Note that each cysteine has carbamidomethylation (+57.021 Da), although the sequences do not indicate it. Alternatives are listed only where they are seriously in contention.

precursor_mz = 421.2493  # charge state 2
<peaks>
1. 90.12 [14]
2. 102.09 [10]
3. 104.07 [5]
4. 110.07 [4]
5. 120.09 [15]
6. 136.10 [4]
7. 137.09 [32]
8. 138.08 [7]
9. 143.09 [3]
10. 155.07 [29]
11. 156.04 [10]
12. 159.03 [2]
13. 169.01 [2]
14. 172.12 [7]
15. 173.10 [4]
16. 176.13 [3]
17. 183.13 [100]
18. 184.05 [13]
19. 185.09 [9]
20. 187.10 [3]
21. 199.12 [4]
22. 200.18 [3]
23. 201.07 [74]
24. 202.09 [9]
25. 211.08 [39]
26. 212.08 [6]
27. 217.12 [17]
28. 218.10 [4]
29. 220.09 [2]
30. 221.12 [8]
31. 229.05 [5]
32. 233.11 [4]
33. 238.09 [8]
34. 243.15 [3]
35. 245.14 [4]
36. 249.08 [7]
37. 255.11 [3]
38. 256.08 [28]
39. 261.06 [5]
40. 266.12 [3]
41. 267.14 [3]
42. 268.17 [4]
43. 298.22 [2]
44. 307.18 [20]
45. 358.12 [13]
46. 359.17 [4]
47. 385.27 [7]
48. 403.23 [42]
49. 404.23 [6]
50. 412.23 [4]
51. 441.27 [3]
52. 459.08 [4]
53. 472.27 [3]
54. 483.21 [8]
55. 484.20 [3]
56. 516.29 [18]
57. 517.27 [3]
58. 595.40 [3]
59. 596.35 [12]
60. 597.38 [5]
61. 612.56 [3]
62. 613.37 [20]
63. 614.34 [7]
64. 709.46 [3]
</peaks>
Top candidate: EVPIFTK[+8.0142] (0.99)
PTMs: a heavy SILAC label on K7
Molecular formula: C34[13C]6H64N6[15N]2O11
Precursor error: +0.5 ppm
Matched intensity: 54%
Bond coverage: 5 of 6
Taxon: Homo sapiens
Precursor neutral mass: 840.484 Da
Peak annotations: a2 = 201.07; y3 = 403.23; b2-H2O = 211.08; y1-H2O = 137.09; y1 = 155.07; y2 = 256.08; y5 = 613.37; y5++ = 307.18; y4 = 516.29; imm. F = 120.09; y5-NH3 = 596.35; a1 = 102.09; y2-H2O = 238.09; y3-H2O = 385.27; y5 isotope = 614.34; y3 isotope = 404.23; b2 = 229.05; y5-NH3 isotope = 597.38; y4 isotope = 517.27; y5-H2O = 595.40

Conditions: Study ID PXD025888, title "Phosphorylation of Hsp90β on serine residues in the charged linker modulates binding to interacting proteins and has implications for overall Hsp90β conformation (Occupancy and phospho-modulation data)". The material is from Homo sapiens. Run on Orbitrap Fusion. Fragment masses are of low resolution, good to about 0.5 m/z.